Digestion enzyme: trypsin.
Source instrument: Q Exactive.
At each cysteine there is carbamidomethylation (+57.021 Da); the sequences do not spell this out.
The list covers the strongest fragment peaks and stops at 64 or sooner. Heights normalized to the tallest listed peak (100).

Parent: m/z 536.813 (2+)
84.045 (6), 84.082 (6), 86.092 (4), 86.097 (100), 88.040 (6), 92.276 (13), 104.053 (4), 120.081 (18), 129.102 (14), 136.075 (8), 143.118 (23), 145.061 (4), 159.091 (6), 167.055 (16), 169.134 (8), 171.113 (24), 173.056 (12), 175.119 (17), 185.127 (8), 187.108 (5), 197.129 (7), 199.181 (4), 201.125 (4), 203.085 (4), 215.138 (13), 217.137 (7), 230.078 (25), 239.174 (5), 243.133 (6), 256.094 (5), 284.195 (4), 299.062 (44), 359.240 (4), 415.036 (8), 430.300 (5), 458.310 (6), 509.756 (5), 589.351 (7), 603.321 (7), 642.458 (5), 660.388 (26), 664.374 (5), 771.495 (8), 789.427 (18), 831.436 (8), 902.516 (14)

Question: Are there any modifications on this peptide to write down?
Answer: No modification to report.

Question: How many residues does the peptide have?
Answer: Length: 10 residues.

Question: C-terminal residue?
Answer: Residue: arginine (R).

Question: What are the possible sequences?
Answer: VALEAMVLAR
Match confidence: confident, 99%
Competing matches: n/a

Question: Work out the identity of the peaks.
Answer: 84.045 Imm-E-18, 86.097 Imm-L/I, 104.053 Imm-M, 143.118 a2, 171.113 b2, 175.119 y1, 185.127 int(AL), 203.085 int(AM), 215.138 int(LE-28), 243.133 int(LE), 284.195 b3, 359.240 y3, 458.310 y4, 589.351 y5, 660.388 y6, 789.427 y7, 902.516 y8

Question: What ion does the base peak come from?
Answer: The m/z 86.097 peak is Imm-L/I, meaning the immonium ion of leucine or isoleucine.

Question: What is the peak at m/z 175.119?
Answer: The m/z 175.119 peak is y1, meaning the last residue (R), charge 1+.

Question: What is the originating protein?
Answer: Ribulose bisphosphate carboxylase large chain (rbcL, A0T0N6, Thalassiosira pseudonana), residues 425 to 434 (other genes whose proteins hold it: 1).